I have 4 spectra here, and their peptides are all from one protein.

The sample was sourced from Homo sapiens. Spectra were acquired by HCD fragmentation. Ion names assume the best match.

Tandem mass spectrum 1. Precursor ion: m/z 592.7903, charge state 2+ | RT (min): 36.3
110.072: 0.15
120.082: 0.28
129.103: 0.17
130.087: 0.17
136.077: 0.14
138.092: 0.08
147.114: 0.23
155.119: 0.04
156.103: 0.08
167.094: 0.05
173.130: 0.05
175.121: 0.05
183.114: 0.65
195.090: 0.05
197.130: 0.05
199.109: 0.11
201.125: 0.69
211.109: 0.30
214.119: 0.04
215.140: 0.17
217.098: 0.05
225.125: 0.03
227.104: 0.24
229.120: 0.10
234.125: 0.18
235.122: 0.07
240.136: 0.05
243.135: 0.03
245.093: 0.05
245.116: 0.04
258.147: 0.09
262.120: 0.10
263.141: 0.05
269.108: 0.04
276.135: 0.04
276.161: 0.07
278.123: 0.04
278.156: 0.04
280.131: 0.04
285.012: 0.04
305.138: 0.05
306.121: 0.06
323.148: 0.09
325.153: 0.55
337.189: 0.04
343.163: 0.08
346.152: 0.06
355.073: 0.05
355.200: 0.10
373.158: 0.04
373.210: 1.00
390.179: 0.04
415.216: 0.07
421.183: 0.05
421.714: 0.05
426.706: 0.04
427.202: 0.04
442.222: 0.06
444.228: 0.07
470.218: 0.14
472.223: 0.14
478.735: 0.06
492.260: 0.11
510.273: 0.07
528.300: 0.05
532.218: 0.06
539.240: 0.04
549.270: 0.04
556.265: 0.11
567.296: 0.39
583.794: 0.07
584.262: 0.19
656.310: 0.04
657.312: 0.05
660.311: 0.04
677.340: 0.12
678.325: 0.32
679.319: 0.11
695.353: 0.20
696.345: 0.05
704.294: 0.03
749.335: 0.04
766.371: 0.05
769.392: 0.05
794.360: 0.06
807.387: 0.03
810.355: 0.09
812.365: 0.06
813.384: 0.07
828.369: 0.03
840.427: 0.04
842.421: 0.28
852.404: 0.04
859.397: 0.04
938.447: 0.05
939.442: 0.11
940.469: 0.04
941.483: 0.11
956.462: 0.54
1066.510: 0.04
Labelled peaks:
y1 147.114
y3 373.210
y4 510.273
y5 567.296
y6 695.353
y7 842.421
y7++ 421.714
y8 956.462
y8++ 478.735
b2 229.120
b3 343.163
y1-H2O 129.103
y1-NH3 130.087
y2-H2O 258.147
y3-H2O 355.200
y4-H2O 492.260
y6-H2O 677.340
y6-NH3 678.325
y8-H2O 938.447
y8-NH3 939.442
y8-NH3++ 470.218
b2-H2O 211.109
b3-H2O 325.153
b4-H2O 472.223
b7-H2O 794.360
a2 201.125
int GH-CO 167.094
int GH 195.090
int PE-CO 199.109
int VN 214.119
int PE 227.104
int NF-CO 234.125
int HP 235.122
int NF 262.120
int FQ 276.135
int QGH 323.148
int NFQ 390.179
int GHPE 421.183
Imm-H 110.072
Imm-F 120.082
Proposed sequence: EVNFQGHPEK
Chance of being right: 0.99

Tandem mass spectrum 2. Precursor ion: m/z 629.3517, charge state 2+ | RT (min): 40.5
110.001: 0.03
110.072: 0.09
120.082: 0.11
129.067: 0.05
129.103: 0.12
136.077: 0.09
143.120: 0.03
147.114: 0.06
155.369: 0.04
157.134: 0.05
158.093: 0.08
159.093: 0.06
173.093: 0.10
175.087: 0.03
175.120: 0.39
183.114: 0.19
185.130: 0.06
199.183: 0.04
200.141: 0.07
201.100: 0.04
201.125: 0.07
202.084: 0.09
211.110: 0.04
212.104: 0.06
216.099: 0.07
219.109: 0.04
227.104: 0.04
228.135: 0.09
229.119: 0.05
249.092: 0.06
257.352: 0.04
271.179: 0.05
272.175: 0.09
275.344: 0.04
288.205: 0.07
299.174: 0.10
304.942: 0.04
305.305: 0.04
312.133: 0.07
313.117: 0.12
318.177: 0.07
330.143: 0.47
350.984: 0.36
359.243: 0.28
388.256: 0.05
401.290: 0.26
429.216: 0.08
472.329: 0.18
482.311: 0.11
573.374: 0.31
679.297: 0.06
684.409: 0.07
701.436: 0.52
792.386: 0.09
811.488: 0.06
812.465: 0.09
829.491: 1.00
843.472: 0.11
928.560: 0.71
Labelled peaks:
y1 175.120
y2 288.205
y3 359.243
y4 472.329
y5 573.374
y6 701.436
y7 829.491
y8 928.560
b2 202.084
b3 330.143
b4 429.216
y1-NH3 158.093
y2-NH3 271.179
y6-NH3 684.409
y7-H2O 811.488
y7-NH3 812.465
b3-H2O 312.133
b3-NH3 313.117
int IA-CO 157.134
int IA 185.130
int QV-CO 200.141
int SQ 216.099
int QV 228.135
Proposed sequence: NSQVQQTIALR
Chance of being right: 0.99

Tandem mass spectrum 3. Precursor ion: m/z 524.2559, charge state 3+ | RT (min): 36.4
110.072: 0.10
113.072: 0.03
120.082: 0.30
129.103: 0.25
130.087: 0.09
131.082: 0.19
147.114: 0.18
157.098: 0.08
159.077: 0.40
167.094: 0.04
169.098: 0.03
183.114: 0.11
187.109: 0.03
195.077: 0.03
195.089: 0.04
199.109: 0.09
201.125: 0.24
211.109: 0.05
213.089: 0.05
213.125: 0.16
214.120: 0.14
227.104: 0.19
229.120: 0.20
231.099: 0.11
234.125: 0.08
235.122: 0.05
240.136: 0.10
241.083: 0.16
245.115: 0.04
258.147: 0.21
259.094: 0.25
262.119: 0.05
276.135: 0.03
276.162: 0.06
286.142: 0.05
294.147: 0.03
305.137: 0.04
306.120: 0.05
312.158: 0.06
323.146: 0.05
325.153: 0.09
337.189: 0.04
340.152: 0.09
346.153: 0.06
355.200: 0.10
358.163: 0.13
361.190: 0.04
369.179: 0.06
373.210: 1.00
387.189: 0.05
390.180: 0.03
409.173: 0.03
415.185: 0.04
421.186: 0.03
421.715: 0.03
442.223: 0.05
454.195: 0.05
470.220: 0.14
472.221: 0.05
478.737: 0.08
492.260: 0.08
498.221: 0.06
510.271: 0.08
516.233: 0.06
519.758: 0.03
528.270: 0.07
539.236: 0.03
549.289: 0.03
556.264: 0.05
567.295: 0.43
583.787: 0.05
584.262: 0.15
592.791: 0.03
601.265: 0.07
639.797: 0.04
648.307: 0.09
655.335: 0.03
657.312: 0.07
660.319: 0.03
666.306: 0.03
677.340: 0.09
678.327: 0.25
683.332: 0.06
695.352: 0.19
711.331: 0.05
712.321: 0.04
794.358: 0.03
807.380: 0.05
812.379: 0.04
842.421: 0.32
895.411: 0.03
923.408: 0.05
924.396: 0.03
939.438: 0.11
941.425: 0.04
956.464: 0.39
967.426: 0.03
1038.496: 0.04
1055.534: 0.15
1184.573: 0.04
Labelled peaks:
y1 147.114
y3 373.210
y3++ 187.109
y4 510.271
y5 567.295
y6 695.352
y7 842.421
y7++ 421.715
y8 956.464
y8++ 478.737
y9 1055.534
y9++ 528.270
y10 1184.573
y10++ 592.791
y11++ 657.312
b2 159.077
b3 258.147
b4 387.189
b5 516.233
b12++ 648.307
y1-H2O 129.103
y1-NH3 130.087
y3-H2O 355.200
y4-H2O 492.260
y6-H2O 677.340
y6-NH3 678.327
y8-NH3 939.438
y8-NH3++ 470.220
y9-NH3++ 519.758
y10-H2O++ 583.787
b3-H2O 240.136
b4-H2O 369.179
b5-H2O 498.221
b7-H2O 711.331
b7-NH3 712.321
b12-NH3++ 639.797
a2 131.082
int GV 157.098
int GH-CO 167.094
int GH 195.089
int PE-CO 199.109
int VE-CO 201.125
int VE-H2O 211.109
int VN 214.120
int PE 227.104
int VE 229.120
int EE-CO 231.099
int NF-CO 234.125
int HP 235.122
int EE-H2O 241.083
int EE 259.094
int NF 262.119
int FQ 276.135
int GVE 286.142
int QGH 323.146
int VEE-H2O 340.152
int VEE 358.163
int VNF 361.190
int NFQ 390.180
int GVEE 415.185
int GHPE 421.186
Imm-H 110.072
Imm-F 120.082
Proposed sequence: TGVEEVNFQGHPEK
Chance of being right: 0.99

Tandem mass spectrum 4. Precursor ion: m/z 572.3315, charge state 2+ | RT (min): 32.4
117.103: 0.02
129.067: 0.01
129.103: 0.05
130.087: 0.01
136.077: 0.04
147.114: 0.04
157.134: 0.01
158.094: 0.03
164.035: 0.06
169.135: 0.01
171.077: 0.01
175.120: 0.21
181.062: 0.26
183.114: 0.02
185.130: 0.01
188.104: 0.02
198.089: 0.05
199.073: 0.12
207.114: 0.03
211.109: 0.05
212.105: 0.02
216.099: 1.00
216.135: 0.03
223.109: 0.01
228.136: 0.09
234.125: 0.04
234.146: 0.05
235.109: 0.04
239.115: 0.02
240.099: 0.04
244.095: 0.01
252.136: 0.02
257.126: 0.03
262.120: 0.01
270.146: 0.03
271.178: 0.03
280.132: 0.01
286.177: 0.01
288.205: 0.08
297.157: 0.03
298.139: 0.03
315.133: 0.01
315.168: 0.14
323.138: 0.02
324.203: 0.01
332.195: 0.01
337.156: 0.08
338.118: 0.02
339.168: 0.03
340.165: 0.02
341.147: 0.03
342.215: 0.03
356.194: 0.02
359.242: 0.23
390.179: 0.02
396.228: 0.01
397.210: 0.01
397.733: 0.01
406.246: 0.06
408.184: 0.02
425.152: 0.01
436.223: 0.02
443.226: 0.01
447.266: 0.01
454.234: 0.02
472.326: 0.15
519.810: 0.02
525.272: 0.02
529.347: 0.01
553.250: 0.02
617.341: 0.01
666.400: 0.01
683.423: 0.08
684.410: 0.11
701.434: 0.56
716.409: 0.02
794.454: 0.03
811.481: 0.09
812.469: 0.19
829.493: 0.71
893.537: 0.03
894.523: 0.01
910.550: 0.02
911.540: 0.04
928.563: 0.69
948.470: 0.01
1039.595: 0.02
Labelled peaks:
y1 175.120
y2 288.205
y3 359.242
y4 472.326
y6 701.434
y7 829.493
y8 928.563
b2 216.099
b3 315.168
b4 443.226
y1-NH3 158.094
y2-NH3 271.178
y3-NH3 342.215
y6-H2O 683.423
y6-NH3 684.410
y7-H2O 811.481
y7-NH3 812.469
y7-H2O++ 406.246
y8-H2O 910.550
y8-NH3 911.540
y9-NH3 1039.595
y9-H2O++ 519.810
b2-H2O 198.089
b2-NH3 199.073
b3-H2O 297.157
b3-NH3 298.139
a2 188.104
int IA-CO 157.134
int IA 185.130
int QV 228.136
int QQ 257.126
int TIA 286.177
int QVQ 356.194
Proposed sequence: SQVQQTIALR
Chance of being right: 0.99

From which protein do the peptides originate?
Calpain-8 (CAPN8, A6NHC0).

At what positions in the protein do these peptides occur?
TGVEEVNFQGHPEK (267-280), EVNFQGHPEK (271-280), NSQVQQTIALR (642-652), SQVQQTIALR (643-652).

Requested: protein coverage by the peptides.
Coverage = 25/703 residues = 4%.